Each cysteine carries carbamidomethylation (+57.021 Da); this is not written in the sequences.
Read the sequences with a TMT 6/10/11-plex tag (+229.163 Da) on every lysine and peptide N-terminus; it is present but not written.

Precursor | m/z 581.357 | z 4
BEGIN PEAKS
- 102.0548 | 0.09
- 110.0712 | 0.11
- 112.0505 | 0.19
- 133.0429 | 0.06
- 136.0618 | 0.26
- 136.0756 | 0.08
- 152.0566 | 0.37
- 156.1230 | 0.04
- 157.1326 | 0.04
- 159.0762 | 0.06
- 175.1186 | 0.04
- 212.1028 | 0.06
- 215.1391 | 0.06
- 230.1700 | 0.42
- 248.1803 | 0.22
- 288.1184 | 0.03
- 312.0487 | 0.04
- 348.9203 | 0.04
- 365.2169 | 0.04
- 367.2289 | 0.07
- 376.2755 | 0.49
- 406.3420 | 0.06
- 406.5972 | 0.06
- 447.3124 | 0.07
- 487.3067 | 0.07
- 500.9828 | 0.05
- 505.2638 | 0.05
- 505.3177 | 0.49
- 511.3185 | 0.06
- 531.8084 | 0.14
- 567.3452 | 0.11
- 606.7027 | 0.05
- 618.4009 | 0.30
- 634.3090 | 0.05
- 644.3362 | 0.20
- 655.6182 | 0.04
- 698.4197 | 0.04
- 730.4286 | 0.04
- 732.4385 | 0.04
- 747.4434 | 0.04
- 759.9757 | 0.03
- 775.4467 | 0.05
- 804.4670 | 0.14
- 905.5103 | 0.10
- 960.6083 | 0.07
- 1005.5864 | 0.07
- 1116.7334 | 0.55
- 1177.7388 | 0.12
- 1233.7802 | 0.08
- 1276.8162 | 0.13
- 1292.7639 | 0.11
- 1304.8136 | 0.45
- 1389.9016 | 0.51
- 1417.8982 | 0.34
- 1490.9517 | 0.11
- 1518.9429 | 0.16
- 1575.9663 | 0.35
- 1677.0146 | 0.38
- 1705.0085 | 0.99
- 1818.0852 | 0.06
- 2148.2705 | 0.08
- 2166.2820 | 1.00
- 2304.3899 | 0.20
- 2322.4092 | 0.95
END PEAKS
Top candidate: GKKDTSITGELEK 99%
Explained intensity: 63%
Residues the ladder does not order: G1-D4
Peak annotations: 376.2755 (y1), 505.3177 (y2), 618.4009 (y3), 747.4434 (y4), 804.4670 (y5), 905.5103 (y6), 1116.7334 (b4), 406.5972 (b5+++), 1304.8136 (b6), 1417.8982 (b7), 1518.9429 (b8), 759.9757 (b8++), 1575.9663 (b9), 1705.0085 (b10), 1818.0852 (b11), 606.7027 (b11+++), 487.3067 (y2-H2O), 365.2169 (y4-H2O++), 1276.8162 (a6), 1389.9016 (a7), 1490.9517 (a8), 1677.0146 (a10), 2322.4092 (precursor), 159.0762 (internal TG), 215.1391 (internal IT), 288.1184 (internal TGE), 102.0548 (Imm-E), 230.1700 (whole tag)

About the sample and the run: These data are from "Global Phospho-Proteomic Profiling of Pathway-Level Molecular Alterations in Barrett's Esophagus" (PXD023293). Sample species: Homo sapiens. Recorded for this sample: material: esophageal biopsy; multiplexed: Barrett's esophagus, paired adjacent normal and non-Barrett's control biopsies. The proteins were cleaved with trypsin. Spectra from Q Exactive HF-X. Peaks come from MaxQuant's processed lists, in which most multiply charged fragments are given as 1+.